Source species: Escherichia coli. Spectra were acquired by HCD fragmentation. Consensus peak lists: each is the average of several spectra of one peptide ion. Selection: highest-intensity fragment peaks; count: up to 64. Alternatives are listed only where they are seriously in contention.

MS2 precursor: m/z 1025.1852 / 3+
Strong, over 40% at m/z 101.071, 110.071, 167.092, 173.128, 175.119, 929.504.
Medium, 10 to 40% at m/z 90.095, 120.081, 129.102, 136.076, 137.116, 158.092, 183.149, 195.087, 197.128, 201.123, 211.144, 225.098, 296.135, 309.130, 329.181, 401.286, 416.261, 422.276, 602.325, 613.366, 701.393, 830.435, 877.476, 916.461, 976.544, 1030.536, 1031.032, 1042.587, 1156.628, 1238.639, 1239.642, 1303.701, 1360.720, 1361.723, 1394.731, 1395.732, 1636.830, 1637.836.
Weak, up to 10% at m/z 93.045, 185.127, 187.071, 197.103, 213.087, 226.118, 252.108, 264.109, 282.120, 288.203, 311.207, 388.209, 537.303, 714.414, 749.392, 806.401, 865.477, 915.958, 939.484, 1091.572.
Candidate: TVQPLM(co2)KDGAALGYSHGFNIVEVGEQIR [0.99]
Modifications: carboxylation on M6; Calculated mass: 3072.5339 Da; Intensity explained: 69%; Bond coverage: 15 of 27; Protein match: Ketol-acid reductoisomerase (NADP(+)) (ilvC, P05793); Taxon: Escherichia coli; Residues whose order the peaks leave open: T1-V2, P4-G9, A10-S15, G24-E25
Ions assigned: 110.071 is imm(H), 167.092 is internal-HG-28, 173.128 is a2, 101.071 is imm(Q), 175.119 is y1, 929.504 is y8, 1361.723 is y12 isotope, 136.076 is imm(Y), 1360.720 is y12, 701.393 is y6, 830.435 is y7, 201.123 is b2, 1156.628 is y10, 602.325 is y5, 1031.032 is y19(2+) isotope, 195.087 is internal-HG, 416.261 is y3, 1042.587 is y9, 1303.701 is y11, 225.098 is internal-SH, 120.081 is imm(F), 329.181 is b3, 1030.536 is y19(2+), 183.149 is internal-PL-28, 211.144 is internal-PL, 158.092 is y1-17, 288.203 is y2, 197.103 is internal-SH-28, 264.109 is internal-SHG-18, 749.392 is y13(2+), 185.127 is internal-AL, 226.118 is internal-QP, 282.120 is internal-SHG, 187.071 is internal-GE